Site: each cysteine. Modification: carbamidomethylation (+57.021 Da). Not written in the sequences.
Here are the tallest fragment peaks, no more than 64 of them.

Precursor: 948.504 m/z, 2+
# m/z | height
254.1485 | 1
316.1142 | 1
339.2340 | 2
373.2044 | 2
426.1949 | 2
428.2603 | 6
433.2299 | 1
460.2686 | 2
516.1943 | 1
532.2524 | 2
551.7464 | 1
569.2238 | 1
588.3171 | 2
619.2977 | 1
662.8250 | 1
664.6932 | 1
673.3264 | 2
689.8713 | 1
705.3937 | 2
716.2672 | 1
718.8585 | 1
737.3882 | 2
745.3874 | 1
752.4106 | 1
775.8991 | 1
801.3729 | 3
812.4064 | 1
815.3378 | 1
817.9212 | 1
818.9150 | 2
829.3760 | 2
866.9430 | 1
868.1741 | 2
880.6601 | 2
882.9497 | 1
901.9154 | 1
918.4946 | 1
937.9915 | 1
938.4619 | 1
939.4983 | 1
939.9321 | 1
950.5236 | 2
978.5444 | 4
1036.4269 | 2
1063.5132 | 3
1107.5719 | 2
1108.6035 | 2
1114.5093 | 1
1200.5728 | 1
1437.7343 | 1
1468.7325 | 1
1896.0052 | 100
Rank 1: ATVRPPDQLELTDAELK, probability 90%
Chemical formula: C82H138N22O29
Theoretical neutral mass: 1895.0000 Da
Intensity explained: 70%
Bonds covered: 7 of 16
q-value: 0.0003
Protein match: Dynein axonemal intermediate chain 1 (Dnai1, Q8C0M8)
Peak annotations:
254.1485  b3-H2O
428.2603  b4
433.2299  b8²⁺
460.2686  y4
718.8585  b13²⁺
737.3882  b7
745.3874  b14-H2O²⁺
818.9150  b15²⁺
866.9430  b16-NH3²⁺
918.4946  y8
939.4983  parent-H2O²⁺
978.5444  b9
1107.5719  b10
1468.7325  y13
1896.0052  parent

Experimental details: Material from Mus musculus was analysed. The sample: material: sperm from caudal epididymis; time: 8 weeks old; multiplexed genotypes: Tmem232 knockout and wild type. Digestion: trypsin. Measured on timsTOF Pro. Multiply charged fragments may be listed at their singly charged m/z, since the data were charge-deconvoluted.